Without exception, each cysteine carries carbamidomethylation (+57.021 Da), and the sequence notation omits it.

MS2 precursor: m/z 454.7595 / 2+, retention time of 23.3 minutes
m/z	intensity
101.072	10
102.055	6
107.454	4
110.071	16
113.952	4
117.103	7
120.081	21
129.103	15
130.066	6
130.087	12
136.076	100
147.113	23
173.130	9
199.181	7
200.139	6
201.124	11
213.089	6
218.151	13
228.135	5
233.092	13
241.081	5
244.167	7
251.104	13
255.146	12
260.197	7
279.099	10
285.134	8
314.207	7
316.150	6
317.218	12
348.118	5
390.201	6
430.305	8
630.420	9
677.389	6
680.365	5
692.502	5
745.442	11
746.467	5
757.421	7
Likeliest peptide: YDSIIVAK
Confidence: high, 99%
Lower-ranked matches: none found
Chemical formula: C42H69N9O13 | Calculated mass: 907.5015 Da | Mass error: +3.3 ppm | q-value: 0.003 | Residues the ladder does not order: S3-I4
Annotation: 129.103 -> y1-H2O; 130.087 -> y1-NH3; 136.076 -> imm. Y; 147.113 -> y1; 200.139 -> y2-H2O; 201.124 -> y2-NH3; 218.151 -> y2; 251.104 -> a2; 279.099 -> b2; 314.207 -> internal-SII; 316.150 -> internal-DSI; 317.218 -> y3; 348.118 -> b3-H2O; 430.305 -> y4; 630.420 -> y6; 745.442 -> y7

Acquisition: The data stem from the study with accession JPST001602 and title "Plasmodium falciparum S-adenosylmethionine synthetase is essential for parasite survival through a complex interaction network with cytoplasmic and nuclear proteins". Sample details: organism: Plasmodium falciparum; strain: NF54; extract: streptavidin pull-down of biotinylated proteins; method: nanoLC-MS/MS Orbitrap Exploris 480 DDA positive mode. Digestion of the proteins employed trypsin. Peptide fragmentation: HCD.